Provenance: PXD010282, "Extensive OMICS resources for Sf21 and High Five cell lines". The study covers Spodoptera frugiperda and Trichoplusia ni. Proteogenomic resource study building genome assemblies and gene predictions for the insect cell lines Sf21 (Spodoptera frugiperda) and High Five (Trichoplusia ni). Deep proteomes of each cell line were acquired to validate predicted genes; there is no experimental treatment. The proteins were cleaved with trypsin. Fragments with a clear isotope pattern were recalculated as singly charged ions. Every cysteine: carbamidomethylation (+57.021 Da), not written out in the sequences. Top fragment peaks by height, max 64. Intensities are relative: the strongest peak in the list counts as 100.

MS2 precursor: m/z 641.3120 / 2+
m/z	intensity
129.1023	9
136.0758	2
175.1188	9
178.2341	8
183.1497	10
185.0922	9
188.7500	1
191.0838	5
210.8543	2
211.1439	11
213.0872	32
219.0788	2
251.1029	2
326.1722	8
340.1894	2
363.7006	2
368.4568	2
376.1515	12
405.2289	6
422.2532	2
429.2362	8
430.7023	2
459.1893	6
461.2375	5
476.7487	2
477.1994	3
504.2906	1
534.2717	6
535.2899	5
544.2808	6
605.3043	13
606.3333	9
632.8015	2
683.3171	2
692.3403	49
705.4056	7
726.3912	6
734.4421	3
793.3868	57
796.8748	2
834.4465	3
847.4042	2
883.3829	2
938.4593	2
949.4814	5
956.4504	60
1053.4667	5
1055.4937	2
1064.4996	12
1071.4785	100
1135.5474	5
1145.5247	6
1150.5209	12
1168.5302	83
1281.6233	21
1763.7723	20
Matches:
* LPDYTSAEVMR 99%
Modifications: none
Calculated monoisotopic mass: 1280.6071 Da
Matched intensity: 73%
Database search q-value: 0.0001
Neutral mass: 1280.609 Da
Identified fragments:
129.1023	9	?
136.0758	2	Imm-Y
175.1188	9	y1
178.2341	8	?
183.1497	10	a2
185.0922	9	internal PD-CO
188.7500	1	?
191.0838	5	?
210.8543	2	?
211.1439	11	b2
213.0872	32	internal PD
219.0788	2	?
251.1029	2	?
326.1722	8	b3
340.1894	2	?
363.7006	2	?
368.4568	2	?
376.1515	12	internal PDY
405.2289	6	y3
422.2532	2	?
429.2362	8	?
430.7023	2	?
459.1893	6	?
461.2375	5	?
476.7487	2	?
477.1994	3	internal PDYT
504.2906	1	?
534.2717	6	y4
535.2899	5	?
544.2808	6	?
605.3043	13	y5
606.3333	9	?
632.8015	2	p-NH3++
683.3171	2	?
692.3403	49	y6
705.4056	7	?
726.3912	6	?
734.4421	3	?
793.3868	57	y7
796.8748	2	?
834.4465	3	?
847.4042	2	?
883.3829	2	?
938.4593	2	?
949.4814	5	?
956.4504	60	y8
1053.4667	5	y9-H2O
1055.4937	2	?
1064.4996	12	?
1071.4785	100	y9
1135.5474	5	?
1145.5247	6	?
1150.5209	12	y10-H2O
1168.5302	83	y10
1281.6233	21	?
1763.7723	20	?